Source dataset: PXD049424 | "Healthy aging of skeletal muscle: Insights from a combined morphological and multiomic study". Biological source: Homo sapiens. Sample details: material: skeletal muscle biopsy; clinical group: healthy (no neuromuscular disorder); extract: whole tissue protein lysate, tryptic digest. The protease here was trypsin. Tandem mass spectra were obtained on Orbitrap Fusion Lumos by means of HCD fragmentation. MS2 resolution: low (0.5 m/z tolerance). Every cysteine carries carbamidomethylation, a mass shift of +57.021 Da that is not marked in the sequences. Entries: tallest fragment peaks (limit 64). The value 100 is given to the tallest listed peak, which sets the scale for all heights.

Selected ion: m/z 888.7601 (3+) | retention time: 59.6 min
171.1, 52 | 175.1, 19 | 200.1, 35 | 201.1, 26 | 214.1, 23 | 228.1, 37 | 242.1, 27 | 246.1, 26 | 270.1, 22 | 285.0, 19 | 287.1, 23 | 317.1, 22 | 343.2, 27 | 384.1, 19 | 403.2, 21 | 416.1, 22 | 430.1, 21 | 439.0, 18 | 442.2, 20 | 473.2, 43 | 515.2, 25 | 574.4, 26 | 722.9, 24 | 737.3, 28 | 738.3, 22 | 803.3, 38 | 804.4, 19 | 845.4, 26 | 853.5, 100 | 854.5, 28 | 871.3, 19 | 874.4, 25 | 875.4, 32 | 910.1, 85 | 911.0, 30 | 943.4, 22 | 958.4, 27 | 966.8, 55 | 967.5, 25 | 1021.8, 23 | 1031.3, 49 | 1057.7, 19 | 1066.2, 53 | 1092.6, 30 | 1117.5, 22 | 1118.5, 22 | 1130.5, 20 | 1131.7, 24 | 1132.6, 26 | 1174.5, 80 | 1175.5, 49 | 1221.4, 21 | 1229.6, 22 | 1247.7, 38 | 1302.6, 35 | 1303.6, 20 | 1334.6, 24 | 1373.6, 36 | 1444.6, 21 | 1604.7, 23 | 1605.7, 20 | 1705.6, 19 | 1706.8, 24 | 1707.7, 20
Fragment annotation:
- y1, 175.1
- y2, 246.1
- y3, 317.1
- y4, 416.1
- y5, 473.2
- y6, 574.4
- y7, 737.3
- y8, 874.4
- y10, 1117.5
- y11, 1174.5
- y12, 1302.6
- y13, 1373.6
- y14, 1444.6
- y14 2+, 722.9
- y15, 1604.7
- y15 2+, 803.3
- y16, 1705.6
- y16 2+, 853.5
- y17 2+, 910.1
- y18 2+, 966.8
- y20 2+, 1066.2
- y21 2+, 1131.7
- b2, 171.1
- b3, 228.1
- b9, 845.4
- b10, 958.4
- b5-H2O, 384.1
- b6-H2O, 515.2
- a3, 200.1
- y11 M+1, 1175.5
- y12 M+1, 1303.6
- y15 M+1, 1605.7
- y16 M+1, 1706.8
Possible sequences: {"AVGSSMAQLLTCAAQGNEHYTGVAAR at M+1": "75%", "AVGSSMAQ(deam)LLTCAAQGNEHYTGVAAR": "5%", "other": "20%"}
From protein: Talin-2 (TLN2, Q9Y4G6); Species: Homo sapiens